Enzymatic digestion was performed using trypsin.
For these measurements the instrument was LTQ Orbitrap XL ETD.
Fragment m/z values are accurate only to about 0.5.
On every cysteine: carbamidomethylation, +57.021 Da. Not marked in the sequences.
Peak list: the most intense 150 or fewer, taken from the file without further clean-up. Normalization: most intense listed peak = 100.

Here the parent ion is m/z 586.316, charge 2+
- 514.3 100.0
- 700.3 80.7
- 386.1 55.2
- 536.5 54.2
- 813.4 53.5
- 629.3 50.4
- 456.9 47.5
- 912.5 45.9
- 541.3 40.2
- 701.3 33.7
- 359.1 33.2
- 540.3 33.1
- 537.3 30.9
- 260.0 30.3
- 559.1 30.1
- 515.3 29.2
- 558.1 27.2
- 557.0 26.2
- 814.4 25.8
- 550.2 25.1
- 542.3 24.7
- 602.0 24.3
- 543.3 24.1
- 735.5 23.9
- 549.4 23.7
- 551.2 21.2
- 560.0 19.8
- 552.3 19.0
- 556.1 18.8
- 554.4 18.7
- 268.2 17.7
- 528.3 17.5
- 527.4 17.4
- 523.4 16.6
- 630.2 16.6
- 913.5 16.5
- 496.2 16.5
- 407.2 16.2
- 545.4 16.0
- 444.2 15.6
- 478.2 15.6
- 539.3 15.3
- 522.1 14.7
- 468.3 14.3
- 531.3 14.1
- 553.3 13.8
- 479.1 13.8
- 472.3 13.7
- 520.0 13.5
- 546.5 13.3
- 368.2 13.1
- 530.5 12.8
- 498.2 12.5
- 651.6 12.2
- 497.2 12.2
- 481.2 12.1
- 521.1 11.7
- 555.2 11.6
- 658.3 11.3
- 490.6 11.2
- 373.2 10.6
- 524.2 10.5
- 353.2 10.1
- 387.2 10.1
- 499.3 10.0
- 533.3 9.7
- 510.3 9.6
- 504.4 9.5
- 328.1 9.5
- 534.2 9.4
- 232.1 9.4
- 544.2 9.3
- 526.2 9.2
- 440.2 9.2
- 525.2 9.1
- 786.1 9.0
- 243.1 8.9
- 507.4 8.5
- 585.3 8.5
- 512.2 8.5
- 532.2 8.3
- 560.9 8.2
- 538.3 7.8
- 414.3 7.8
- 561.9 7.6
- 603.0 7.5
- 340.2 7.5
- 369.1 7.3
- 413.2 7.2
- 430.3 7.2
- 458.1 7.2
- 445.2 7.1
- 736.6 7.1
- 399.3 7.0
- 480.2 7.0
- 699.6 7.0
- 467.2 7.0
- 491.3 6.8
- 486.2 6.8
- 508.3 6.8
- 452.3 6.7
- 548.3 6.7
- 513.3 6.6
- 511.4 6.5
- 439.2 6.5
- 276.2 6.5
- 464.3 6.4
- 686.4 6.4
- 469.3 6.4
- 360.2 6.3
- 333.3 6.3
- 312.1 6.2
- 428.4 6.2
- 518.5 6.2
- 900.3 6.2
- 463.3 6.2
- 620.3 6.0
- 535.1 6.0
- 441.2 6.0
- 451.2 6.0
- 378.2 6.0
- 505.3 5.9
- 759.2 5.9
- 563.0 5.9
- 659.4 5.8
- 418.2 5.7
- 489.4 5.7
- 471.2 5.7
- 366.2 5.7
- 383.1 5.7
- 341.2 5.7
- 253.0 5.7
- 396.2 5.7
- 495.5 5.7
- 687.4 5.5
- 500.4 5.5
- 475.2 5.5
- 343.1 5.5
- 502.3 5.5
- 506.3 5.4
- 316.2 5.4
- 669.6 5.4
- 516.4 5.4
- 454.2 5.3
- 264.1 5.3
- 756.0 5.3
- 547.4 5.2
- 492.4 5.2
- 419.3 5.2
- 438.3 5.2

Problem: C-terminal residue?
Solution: Arginine, symbol R.

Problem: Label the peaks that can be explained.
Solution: {"232.1": "y2", "386.1": "y4", "514.3": "y5", "629.3": "y6", "700.3": "y7", "813.4": "y8", "912.5": "y9", "456.9": "y9^2", "260.0": "b2", "359.1": "b3", "472.3": "b4", "658.3": "b6", "454.2": "b4-18", "444.2": "a4", "360.2": "b3 M+1", "387.2": "y4 M+1", "515.3": "y5 M+1", "630.2": "y6 M+1", "659.4": "b6 M+1", "701.3": "y7 M+1", "814.4": "y8 M+1", "913.5": "y9 M+1"}

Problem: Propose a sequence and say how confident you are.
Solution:
1) VCVLADKPGGR (confident, 99%)